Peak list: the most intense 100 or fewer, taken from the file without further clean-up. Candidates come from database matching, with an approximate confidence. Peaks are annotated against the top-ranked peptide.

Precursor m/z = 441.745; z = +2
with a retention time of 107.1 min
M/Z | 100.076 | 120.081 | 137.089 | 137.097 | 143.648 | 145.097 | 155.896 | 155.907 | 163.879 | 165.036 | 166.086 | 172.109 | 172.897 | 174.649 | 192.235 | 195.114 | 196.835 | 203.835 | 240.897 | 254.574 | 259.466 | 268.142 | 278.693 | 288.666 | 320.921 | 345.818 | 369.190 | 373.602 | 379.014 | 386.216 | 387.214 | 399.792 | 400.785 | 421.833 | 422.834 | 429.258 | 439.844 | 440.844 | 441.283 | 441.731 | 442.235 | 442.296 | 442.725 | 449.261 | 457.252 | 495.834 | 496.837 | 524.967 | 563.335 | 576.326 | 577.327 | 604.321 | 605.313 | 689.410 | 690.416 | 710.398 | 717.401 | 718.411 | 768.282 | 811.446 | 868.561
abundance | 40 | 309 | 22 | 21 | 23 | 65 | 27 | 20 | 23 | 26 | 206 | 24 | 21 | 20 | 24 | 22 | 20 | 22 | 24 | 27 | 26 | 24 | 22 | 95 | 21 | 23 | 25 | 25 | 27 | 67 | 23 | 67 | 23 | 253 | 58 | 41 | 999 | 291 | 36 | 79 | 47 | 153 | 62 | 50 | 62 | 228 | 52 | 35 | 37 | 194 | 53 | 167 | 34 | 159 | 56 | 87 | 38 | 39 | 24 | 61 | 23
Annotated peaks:
120.081 imm(F)
145.097 a2
166.086 y1
369.190 b4-NH3
386.216 b4
429.258 a5
457.252 b5
576.326 a6
577.327 a6 iso1
604.321 b6
689.410 a7
690.416 a7 iso1
710.398 y6
717.401 b7
811.446 y7
Suggested sequence: ATGRAFLF
Confidence: 99%
Other contenders: none
Modifications: none
Elemental formula: C42H63N11O10
Monoisotopic mass: 881.4759 Da
Explained intensity: 33%
Cleavages seen: 6 of 7
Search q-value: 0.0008
Residues whose order the peaks leave open: G3-R4

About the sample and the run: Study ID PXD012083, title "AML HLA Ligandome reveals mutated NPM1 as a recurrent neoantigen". The specimen is from Homo sapiens. Prep note: protease digestion skipped. Fragmentation was done with HCD.